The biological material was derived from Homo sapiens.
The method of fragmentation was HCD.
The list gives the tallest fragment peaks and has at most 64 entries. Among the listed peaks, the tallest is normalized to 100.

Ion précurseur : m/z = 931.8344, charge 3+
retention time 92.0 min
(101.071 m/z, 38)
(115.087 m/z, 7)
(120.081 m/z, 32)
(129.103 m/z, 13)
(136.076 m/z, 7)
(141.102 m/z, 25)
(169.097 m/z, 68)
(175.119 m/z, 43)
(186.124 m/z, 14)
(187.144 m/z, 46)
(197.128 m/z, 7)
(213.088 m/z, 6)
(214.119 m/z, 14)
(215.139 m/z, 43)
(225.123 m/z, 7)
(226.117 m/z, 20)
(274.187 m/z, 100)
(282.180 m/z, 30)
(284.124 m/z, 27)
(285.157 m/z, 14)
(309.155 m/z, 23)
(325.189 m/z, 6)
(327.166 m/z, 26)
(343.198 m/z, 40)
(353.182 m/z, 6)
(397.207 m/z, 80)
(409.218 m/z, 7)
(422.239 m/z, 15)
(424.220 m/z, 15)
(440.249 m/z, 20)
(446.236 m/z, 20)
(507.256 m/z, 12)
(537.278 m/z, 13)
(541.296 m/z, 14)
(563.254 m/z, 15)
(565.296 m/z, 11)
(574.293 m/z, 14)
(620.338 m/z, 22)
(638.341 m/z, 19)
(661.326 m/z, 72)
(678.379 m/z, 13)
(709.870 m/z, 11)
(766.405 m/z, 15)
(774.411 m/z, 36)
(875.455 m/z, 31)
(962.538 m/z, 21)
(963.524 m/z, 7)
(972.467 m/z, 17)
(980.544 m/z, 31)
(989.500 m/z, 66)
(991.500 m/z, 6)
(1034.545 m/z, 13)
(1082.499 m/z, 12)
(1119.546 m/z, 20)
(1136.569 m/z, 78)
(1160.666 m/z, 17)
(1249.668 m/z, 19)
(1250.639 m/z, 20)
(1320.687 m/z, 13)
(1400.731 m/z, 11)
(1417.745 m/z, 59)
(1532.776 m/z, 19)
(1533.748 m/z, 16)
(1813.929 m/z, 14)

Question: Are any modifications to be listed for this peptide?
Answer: The answer is no.

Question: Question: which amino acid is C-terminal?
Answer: That is arginine (R).

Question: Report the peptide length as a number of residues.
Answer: Length: 26 residues.

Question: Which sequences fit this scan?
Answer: TIQPTPQTIPAIDPALFNTISQGDVR
Probability correct: 99%

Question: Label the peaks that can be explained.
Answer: 274.187 y2, 397.207 internal-PAID, 1136.569 y10, 661.326 y6, 169.097 internal-PA, 989.500 y9, 1417.745 y13, 187.144 a2, 175.119 y1, 215.139 b2, 343.198 b3, 101.071 immonium Q, 774.411 y7, 120.081 immonium F, 875.455 y8, 980.544 b9, 282.180 internal-IPA, 284.124 internal-DPA, 327.166 internal-QPT, 141.102 internal-PA-CO, 309.155 internal-QPT-H2O, 620.338 b6-H2O, 962.538 b9-H2O, 1119.546 y10-NH3, 226.117 internal-QP, 446.236 y4, 440.249 b4, 1249.668 y11, 1532.776 y14, 638.341 b6, 972.467 y9-NH3, 766.405 b7, 422.239 b4-H2O, 424.220 internal-QPTP, 1813.929 y17, 574.293 y5, 541.296 b5, 1320.687 y12, 1400.731 y13-NH3, 565.296 internal-PAIDPA, 197.128 b2-H2O, 963.524 b9-NH3, 325.189 b3-H2O, 213.088 internal-DP

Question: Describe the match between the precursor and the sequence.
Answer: From the calculated m/z, 931.8309, an error of +3.8 ppm follows.

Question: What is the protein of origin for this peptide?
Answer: Vacuolar protein sorting-associated protein VTA1 homolog (VTA1, Q9NP79), residues 238 to 263.

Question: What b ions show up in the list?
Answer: b2, b3, b4, b5, b6, b7 and b9.

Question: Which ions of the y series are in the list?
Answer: y1, y2, y4, y5, y6, y7, y8, y9, y10, y11, y12, y13, y14 and y17.